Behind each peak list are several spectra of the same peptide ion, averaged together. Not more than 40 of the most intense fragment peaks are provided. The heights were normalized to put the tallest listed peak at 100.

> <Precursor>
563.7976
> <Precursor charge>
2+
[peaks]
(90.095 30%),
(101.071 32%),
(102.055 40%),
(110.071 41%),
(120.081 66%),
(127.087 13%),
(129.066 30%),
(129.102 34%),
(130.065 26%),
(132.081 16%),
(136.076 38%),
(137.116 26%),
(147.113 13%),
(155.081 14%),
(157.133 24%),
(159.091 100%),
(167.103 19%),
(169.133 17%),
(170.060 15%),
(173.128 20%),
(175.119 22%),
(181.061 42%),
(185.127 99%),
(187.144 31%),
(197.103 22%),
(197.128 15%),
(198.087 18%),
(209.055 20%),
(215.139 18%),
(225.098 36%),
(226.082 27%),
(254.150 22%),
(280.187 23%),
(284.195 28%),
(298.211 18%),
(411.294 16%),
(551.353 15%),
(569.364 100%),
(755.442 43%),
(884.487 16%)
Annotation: 101.071 [a(1)]; 102.055 [imm E]; 159.091 [imm W]; 185.127 [y(1)]; 187.144 [int. TL-CO]; 197.128 [int. TL-H2O]; 215.139 [int. TL]; 225.098 [b(2)-H2O]; 226.082 [b(2)-NH3]; 298.211 [y(2)]; 411.294 [y(3)]; 551.353 [y(5)-H2O]; 569.364 [y(5)]; 755.442 [y(6)]; 884.487 [y(7)]
Sequences that fit: {"QNEWGTLLR(+10)": "99%"}
Modified residues: a heavy SILAC label on R9
Formula: C43[13C]6H77N11[15N]4O15
Theoretical neutral mass: 1125.5806 Da
Intensity explained: 49%
From protein: Intermembrane phospholipid transport system binding protein MlaC (mlaC, P0ADV7)
Protein positions: 178-186
Protein's organism: Escherichia coli
Residues whose order the peaks leave open: Q1-N2, G5-T6

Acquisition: Sample source (organism): Escherichia coli. Which fragmentation method? HCD.